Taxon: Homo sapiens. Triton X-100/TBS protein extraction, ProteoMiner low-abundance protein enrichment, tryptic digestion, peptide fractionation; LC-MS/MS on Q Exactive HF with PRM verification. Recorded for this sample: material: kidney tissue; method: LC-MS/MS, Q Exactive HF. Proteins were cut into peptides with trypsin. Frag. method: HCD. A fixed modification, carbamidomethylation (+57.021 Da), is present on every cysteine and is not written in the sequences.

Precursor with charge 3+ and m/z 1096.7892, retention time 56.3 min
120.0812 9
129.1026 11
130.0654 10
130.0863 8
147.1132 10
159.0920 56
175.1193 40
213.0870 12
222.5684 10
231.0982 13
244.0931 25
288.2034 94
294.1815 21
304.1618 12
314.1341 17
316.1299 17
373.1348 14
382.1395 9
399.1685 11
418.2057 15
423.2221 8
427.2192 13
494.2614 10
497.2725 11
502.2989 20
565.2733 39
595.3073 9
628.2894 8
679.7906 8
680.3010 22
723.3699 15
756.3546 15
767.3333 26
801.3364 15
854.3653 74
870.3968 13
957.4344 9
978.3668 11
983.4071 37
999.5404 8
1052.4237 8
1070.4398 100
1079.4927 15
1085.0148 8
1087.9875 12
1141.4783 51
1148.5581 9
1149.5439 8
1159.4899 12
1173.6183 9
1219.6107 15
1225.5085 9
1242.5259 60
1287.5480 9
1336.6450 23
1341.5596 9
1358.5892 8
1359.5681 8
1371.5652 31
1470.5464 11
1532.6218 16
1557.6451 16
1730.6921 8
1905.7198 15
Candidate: TPDLSNQNSSDQANEEWETASESSDFNER picked at isotope +1 90%
Mods: none
Formula: C132H195N39O60
Calculated monoisotopic mass: 3286.3406 Da
Matched intensity: 64%
Organism: Homo sapiens
Neutral mass: 3287.346 Da (M+1 peak)
Order taken from the database: T1-D3, S5-N6, S10-D11, N14-E16
What each peak is: 120.0812 (F immonium); 159.0920 (W immonium); 175.1193 (y1+); 213.0870 (int. PD); 231.0982 (int. ET); 244.0931 (int. DQ); 304.1618 (y2+); 314.1341 (b3+); 316.1299 (int. EW); 373.1348 (int. NEE); 418.2057 (y3+); 427.2192 (b4+); 565.2733 (y4+); 628.2894 (b6+); 680.3010 (y5+); 756.3546 (b7+); 767.3333 (y6+); 854.3653 (y7+); 870.3968 (b8+); 957.4344 (b9+); 983.4071 (y8+); 1052.4237 (y9-H2O+); 1070.4398 (y9+); 1141.4783 (y10+); 1159.4899 (b11+); 1225.5085 (y11-NH3+); 1242.5259 (y11+); 1287.5480 (b12+); 1341.5596 (b13-NH3+); 1358.5892 (b13+); 1371.5652 (y12+); 1557.6451 (y13+)